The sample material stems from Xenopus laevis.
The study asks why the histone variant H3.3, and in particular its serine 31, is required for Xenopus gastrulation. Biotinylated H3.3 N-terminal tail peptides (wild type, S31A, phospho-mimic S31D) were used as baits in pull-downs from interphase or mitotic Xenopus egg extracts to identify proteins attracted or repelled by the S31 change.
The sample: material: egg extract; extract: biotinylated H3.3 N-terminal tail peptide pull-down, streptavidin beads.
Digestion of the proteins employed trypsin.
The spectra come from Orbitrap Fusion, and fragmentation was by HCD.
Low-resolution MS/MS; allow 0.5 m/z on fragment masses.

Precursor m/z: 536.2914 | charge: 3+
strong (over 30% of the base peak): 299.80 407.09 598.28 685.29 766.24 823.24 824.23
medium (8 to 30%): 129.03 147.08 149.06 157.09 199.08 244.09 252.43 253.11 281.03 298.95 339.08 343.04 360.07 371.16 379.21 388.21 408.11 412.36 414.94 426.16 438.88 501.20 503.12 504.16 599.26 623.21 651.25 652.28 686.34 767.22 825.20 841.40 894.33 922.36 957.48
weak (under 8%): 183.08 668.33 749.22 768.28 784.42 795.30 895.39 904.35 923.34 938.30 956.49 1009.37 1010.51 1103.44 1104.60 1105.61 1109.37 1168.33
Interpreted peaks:
147.08 y1 +K
388.21 y3 +QL
501.20 y4 +L
598.28 y5 +P
299.80 y5²⁺
685.29 y6 +S
343.04 y6²⁺
784.42 y7 +V
841.40 y8 +G
956.49 y9 +D
1103.44 y10 +F
244.09 b2 +RS
407.09 b3 +Y
651.25 b5 +PF
766.24 b6 +D
823.24 b7 +G
922.36 b8 +V
1009.37 b9 +S
371.16 y3-NH3
668.33 y6-NH3
749.22 b6-NH3
904.35 b8-H2O
623.21 a5
795.30 a7
129.03 a1 or y1-H2O
412.36 b7²⁺ or y8-H2O²⁺
408.11 b3+i
599.26 y5+i
652.28 b5+i
686.34 y6+i
767.22 b6+i
824.23 b7+i
923.34 b8+i
1010.51 b9+i
Ranking:
1. RSYPFDGVSPLQLK: secure, 99%
Mods: none
Chemical formula: C74H115N19O21
Explained intensity: 72%
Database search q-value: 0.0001